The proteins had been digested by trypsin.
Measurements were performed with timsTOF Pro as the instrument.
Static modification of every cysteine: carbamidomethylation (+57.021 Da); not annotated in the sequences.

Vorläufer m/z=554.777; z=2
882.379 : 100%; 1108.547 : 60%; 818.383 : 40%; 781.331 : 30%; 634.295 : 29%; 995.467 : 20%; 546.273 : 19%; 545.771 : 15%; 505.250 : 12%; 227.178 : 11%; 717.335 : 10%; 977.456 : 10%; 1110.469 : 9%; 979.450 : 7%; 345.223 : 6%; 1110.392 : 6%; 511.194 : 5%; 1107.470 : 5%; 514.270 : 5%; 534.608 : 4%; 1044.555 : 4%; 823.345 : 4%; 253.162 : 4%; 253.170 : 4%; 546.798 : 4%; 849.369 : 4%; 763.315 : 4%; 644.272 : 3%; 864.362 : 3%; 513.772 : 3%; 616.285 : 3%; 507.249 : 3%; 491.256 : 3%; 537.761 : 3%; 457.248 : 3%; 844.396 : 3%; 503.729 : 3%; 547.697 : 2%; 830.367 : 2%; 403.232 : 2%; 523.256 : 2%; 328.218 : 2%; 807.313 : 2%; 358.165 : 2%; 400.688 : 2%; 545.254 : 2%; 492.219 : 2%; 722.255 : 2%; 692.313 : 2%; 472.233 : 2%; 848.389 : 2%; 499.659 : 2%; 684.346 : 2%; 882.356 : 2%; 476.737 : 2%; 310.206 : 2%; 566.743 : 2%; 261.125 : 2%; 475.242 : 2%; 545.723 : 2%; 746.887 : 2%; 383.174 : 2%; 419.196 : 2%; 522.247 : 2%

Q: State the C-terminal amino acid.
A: R = arginine.

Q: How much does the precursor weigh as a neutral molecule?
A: Multiplying (m/z − 1.00728) by 2 gives a neutral mass of 1107.539 Da.

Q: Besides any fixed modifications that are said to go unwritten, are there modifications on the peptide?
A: Yes. Mods: oxidation on M4.

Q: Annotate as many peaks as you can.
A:
345.22: y3
505.25: y4
634.30: y5
781.33: y6
882.38: y7
995.47: y8
227.18: b2
328.22: b3
616.29: y5-H2O
717.34: y6-CH4SO
763.32: y6-H2O
818.38: y7-CH4SO
864.36: y7-H2O
977.46: y8-H2O
310.21: b3-H2O
457.25: b4-H2O
545.77: precursor-H2O 2+
546.27: precursor-NH3 2+
1108.55: precursor

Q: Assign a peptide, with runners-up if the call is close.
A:
* LLTM(ox)ECGIR [firm, 99%]

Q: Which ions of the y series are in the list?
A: y3, y4, y5, y6, y7 and y8.

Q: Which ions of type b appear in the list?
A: b2 and b3.

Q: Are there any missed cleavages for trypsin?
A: There are none.

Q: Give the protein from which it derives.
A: Aminoglycoside phosphotransferase domain-containing protein (Amuc_0030, B2UL88), residues 308 to 316.